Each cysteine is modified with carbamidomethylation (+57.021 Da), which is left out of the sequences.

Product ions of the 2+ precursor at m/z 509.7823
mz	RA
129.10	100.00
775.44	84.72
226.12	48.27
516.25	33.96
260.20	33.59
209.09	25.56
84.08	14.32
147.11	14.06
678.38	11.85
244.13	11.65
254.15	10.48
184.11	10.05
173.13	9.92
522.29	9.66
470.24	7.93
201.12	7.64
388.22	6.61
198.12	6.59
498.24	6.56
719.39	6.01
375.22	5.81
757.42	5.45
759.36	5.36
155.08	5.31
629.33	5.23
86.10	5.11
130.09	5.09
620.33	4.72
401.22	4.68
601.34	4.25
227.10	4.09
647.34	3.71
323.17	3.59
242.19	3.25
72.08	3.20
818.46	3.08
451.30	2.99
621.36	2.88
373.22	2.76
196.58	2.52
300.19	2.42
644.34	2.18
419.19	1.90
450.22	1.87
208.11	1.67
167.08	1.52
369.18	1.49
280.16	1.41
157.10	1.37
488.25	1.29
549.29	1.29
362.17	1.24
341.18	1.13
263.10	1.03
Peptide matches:
1. DKPGVFDLK (very high)
Theoretical neutral mass: 1017.5495 Da; Backbone bonds with an ion: 7 of 8; Source protein: ACB domain-containing protein (SMACR_01001, A0A8S8ZKQ8); Location: 43-51; Taxon: Sordaria macrospora
Identified fragments: 72.08 imm. V | 84.08 imm. K-NH3 | 86.10 imm. L/I | 129.10 y1-H2O+ | 130.09 y1-NH3+ | 147.11 y1+ | 155.08 PG internal | 157.10 GV internal | 226.12 b2-H2O+ | 227.10 b2-NH3+ | 242.19 y2-H2O+ | 244.13 b2+ | 254.15 PGV internal | 260.20 y2+ | 263.10 FD internal | 323.17 b3-H2O+ | 341.18 b3+ | 375.22 y3+ | 388.22 y7++ | 401.22 PGVF internal | 419.19 GVFD internal | 516.25 PGVFD internal | 522.29 y4+ | 621.36 y5+ | 629.33 PGVFDL internal | 644.34 b6+ | 678.38 y6+ | 757.42 y7-H2O+ | 759.36 b7+ | 775.44 y7+

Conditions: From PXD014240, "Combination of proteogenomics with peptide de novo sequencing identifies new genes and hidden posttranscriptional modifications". Species of origin: Sordaria macrospora. Sample conditions: strain: R19027 (wild type); genotype: wild type; genome: PRJNA391581; material: mycelium; time: 7 days; medium: BMM liquid medium; method: trypsin digestion, pH 8. The protease used was trypsin.